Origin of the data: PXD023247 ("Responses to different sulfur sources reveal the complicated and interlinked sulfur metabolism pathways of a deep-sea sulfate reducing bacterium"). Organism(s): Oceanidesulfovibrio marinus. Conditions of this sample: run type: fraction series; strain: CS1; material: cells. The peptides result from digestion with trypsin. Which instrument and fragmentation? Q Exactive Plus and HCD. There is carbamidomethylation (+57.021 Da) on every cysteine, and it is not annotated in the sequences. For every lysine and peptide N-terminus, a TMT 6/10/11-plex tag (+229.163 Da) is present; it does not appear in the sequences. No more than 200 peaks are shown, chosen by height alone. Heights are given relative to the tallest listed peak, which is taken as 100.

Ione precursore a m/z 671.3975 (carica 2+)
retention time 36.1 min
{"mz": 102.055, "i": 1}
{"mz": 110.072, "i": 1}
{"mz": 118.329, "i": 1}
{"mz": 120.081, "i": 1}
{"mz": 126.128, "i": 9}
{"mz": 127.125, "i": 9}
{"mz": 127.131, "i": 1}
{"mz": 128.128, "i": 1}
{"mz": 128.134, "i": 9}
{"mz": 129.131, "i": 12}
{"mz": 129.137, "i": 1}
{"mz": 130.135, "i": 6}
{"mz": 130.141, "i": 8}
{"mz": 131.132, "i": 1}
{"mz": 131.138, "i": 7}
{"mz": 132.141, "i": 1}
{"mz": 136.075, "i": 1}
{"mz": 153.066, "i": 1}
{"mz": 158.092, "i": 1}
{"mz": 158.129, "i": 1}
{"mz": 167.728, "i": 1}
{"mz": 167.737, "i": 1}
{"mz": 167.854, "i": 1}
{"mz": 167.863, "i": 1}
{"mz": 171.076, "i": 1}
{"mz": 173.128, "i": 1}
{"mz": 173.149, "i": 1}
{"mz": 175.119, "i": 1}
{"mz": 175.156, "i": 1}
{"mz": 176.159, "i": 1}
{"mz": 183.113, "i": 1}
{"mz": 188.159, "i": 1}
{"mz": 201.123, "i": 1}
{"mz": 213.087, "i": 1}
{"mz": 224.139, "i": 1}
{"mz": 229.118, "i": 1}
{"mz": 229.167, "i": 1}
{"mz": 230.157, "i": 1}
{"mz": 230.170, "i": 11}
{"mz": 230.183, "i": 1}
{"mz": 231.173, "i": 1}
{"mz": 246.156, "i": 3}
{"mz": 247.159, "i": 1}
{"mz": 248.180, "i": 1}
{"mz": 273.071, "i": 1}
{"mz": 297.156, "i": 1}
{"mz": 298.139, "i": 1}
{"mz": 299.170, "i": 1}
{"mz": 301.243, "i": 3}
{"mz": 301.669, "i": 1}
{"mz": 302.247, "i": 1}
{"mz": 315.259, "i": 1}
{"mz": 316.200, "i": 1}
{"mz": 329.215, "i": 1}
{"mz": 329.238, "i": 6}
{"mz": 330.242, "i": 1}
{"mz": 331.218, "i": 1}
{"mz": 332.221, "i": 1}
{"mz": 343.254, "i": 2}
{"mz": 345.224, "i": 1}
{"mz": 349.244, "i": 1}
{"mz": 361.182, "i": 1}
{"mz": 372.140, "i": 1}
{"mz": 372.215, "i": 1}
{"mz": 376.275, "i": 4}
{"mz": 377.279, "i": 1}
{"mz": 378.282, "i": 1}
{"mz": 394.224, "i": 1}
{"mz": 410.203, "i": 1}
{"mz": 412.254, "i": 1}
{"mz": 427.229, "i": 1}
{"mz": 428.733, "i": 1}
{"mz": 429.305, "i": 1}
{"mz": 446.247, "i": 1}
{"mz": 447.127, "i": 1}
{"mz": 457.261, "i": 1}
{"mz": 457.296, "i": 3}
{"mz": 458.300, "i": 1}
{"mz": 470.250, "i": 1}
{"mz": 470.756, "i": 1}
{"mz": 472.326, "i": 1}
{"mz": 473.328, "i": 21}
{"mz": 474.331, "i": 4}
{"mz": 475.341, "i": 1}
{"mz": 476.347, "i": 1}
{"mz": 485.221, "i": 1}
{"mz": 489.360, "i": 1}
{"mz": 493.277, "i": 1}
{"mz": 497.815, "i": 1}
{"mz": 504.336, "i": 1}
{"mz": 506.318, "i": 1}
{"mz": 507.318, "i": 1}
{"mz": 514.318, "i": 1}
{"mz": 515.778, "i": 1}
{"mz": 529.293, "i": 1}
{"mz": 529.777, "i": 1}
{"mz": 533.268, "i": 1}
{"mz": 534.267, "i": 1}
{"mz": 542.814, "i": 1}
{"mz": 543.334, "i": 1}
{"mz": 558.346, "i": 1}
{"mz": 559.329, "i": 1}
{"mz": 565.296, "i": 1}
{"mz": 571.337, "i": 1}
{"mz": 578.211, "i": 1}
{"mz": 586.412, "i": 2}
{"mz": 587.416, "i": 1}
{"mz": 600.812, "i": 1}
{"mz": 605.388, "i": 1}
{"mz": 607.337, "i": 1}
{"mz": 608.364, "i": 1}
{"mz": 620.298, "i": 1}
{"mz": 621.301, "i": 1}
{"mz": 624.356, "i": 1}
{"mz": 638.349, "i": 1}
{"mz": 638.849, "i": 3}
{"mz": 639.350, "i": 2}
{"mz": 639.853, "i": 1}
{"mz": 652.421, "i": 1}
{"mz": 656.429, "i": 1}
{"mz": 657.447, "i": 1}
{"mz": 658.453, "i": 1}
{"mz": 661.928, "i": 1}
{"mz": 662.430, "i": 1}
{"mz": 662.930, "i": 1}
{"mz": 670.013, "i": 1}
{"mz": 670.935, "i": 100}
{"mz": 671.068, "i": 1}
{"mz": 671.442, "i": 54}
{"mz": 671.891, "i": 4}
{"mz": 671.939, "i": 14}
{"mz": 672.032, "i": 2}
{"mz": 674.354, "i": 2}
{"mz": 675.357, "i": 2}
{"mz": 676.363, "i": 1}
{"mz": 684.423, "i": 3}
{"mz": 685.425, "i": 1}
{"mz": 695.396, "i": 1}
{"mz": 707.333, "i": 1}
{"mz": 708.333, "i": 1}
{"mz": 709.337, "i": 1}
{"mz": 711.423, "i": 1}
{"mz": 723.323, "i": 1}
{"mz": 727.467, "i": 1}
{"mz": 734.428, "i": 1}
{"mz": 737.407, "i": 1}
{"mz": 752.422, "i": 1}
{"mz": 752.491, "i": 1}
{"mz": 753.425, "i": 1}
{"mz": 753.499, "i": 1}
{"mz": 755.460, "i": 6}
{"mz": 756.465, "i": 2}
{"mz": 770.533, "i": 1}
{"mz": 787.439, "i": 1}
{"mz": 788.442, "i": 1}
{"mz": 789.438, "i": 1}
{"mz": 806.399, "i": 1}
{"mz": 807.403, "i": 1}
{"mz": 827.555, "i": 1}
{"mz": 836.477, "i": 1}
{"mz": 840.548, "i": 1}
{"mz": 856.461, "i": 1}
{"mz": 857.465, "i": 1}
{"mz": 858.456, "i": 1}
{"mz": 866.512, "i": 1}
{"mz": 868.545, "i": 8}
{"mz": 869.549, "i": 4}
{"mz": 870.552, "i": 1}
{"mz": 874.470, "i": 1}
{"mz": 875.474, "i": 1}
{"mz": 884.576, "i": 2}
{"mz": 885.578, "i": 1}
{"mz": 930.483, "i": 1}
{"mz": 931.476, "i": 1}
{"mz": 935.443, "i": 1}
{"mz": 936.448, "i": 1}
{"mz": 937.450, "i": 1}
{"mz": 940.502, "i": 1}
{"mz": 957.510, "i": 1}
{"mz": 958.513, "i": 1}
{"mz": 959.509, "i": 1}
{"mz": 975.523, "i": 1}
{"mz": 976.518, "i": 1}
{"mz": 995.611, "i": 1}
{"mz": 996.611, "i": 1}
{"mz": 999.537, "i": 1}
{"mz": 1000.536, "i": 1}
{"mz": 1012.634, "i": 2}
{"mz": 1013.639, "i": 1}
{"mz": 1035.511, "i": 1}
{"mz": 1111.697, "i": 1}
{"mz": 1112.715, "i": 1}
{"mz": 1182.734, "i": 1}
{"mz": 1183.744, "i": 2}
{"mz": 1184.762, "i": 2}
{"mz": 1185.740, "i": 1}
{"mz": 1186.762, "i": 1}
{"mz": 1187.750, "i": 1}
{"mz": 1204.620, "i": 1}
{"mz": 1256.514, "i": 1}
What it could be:
#1 IYVETMK (prob. 90%)
Mods: only the fixed ones | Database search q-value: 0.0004
Fragment annotation: 102.055 = E immonium, 126.128 = tag reporter, 127.125 = tag reporter, 127.131 = tag reporter, 128.128 = tag reporter, 128.134 = tag reporter, 129.131 = tag reporter, 129.137 = tag reporter, 130.135 = tag reporter, 130.141 = tag reporter, 131.132 = tag reporter, 131.138 = tag reporter, 132.141 = tag reporter M+1, 136.075 = Y immonium, 230.170 = intact tag, 231.173 = intact tag M+1, 315.259 = a1, 343.254 = b1, 376.275 = y1, 377.279 = y1 M+1, 378.282 = y1 M+2, 506.318 = b2, 605.388 = b3, 608.364 = y3, 734.428 = b4, 737.407 = y4, 836.477 = y5, 999.537 = y6, 1000.536 = y6 M+1
Probably mixed in: SEIDLSTVEVSSTADAR/3 at m/z 670.35, with 175.119 = y1, 246.156 = y2, 361.182 = y3, 446.247 = b2, 533.268 = y5, 559.329 = b3, 620.298 = y6, 674.354 = b4, 707.333 = y7, 787.439 = b5, 806.399 = y8, 874.470 = b6, 935.443 = y9, 975.523 = b7